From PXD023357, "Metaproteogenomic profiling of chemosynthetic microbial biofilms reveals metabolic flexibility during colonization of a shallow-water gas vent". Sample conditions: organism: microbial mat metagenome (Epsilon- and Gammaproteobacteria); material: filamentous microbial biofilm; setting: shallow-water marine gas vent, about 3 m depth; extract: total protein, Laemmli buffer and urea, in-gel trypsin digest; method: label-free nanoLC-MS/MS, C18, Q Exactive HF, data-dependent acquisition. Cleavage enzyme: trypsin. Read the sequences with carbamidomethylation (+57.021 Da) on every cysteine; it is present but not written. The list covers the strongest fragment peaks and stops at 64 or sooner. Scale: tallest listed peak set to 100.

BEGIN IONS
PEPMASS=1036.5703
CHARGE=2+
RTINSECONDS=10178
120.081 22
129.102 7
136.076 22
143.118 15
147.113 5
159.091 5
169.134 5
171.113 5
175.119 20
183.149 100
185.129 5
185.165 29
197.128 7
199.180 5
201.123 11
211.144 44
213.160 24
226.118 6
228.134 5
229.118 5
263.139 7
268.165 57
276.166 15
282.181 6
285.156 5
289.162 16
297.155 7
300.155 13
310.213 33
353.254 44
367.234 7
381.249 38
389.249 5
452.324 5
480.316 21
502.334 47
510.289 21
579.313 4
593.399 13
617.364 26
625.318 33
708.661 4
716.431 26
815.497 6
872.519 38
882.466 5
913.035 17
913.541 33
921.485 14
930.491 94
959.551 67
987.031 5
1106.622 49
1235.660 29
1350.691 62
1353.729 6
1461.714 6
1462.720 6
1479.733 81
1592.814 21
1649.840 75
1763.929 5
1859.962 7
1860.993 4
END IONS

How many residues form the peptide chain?
Residue count: 19.

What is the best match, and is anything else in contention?
VLPIGIEDDFTGVVDLLTR - 99%

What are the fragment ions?
120.081 [immonium F], 143.118 [int(IG-28)], 171.113 [int(IG)], 175.119 [y1], 183.149 [int(LP-28)], 185.165 [a2], 201.123 [int(DL-28)], 211.144 [int(LP)], 213.160 [b2], 229.118 [int(DL)], 268.165 [int(PIG)], 276.166 [y2], 300.155 [int(GIE)], 310.213 [b3], 381.249 [int(LPIG)], 389.249 [y3], 452.324 [a5], 480.316 [b5], 502.334 [y4], 510.289 [int(PIGIE)], 593.399 [b6], 617.364 [y5], 625.318 [int(PIGIED)], 716.431 [y6], 815.497 [y7], 872.519 [y8], 921.485 [y17-18^2], 930.491 [y17^2], 987.031 [y18^2], 1235.660 [y11], 1350.691 [y12], 1461.714 [y13-18], 1462.720 [y13-18 isotope], 1479.733 [y13], 1592.814 [y14], 1649.840 [y15], 1859.962 [y17]

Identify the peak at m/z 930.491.
What appears at m/z 930.491 is y17^2, namely the last 17 residues (PIGIEDDFTGVVDLLTR), charge 2+.

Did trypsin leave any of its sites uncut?
The peptide contains none.

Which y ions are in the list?
y1, y2, y3, y4, y5, y6, y7, y8, y11, y12, y13, y14, y15, y17 and y18.

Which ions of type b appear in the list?
b2, b3, b5 and b6.